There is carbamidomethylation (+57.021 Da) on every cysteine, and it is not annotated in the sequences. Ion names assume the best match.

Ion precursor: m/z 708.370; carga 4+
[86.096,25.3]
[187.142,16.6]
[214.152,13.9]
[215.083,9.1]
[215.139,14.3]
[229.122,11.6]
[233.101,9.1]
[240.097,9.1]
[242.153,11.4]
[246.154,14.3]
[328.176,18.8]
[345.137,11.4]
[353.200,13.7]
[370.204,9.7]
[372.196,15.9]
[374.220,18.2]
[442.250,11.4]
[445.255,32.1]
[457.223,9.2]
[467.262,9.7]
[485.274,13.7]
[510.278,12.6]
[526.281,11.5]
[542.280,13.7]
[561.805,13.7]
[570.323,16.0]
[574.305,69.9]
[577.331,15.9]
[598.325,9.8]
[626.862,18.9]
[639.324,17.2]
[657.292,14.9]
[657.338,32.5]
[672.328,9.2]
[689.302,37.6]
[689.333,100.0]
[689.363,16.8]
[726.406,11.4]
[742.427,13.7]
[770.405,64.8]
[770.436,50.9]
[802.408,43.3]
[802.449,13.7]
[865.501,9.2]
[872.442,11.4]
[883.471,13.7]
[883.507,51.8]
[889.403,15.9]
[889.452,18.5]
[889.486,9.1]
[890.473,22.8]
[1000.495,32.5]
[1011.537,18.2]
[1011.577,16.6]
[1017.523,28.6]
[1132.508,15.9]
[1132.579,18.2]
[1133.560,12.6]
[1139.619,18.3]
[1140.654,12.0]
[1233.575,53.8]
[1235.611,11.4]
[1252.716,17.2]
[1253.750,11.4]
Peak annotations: 246.154 y2, 374.220 y3, 445.255 y4, 574.305 y5, 689.333 y6, 802.408 y7, 889.452 y8, 1132.508 y10, 1233.575 y11, 485.274 b4, 770.405 b7, 883.471 b8, 442.250 b8++, 1011.537 b9, 1139.619 b10, 467.262 b4-H2O, 215.139 internal TI, 242.153 internal LQ, 86.096 immonium L/I
Top candidate: KQDIGDILQQIMTITDQSLDEAQAR, near certain, 99%
Formula: C118H200N34O44S | Bonds covered: 14 of 24 | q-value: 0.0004 | Source protein: Pre-B-cell leukemia transcription factor 1 (PBX1, P40424) | Residues: 40-64 | Protein's organism: Homo sapiens | Precursor neutral mass: 2829.451 Da

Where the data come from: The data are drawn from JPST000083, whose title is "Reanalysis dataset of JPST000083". Sample species: Homo sapiens. Sample details: strain: 414C2 induced pluripotent stem cell line; material: cells. Peptides were generated by digestion with trypsin. Recorded on TripleTOF 5600.